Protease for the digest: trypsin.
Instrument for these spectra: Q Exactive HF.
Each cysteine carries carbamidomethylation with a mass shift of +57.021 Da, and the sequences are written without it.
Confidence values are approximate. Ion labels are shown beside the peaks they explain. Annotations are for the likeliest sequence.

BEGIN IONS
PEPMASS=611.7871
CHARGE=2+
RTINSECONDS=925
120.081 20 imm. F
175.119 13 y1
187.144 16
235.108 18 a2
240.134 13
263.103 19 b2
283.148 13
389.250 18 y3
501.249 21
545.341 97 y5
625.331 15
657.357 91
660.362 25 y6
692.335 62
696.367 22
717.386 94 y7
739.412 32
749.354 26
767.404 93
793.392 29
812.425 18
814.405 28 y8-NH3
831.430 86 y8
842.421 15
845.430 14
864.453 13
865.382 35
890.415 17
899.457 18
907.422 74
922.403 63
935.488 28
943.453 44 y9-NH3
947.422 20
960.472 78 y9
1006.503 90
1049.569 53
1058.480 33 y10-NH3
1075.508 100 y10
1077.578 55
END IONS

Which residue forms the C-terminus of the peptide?
R, that is, arginine.

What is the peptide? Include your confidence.
FDENGDGVITR
Confidence: 0.99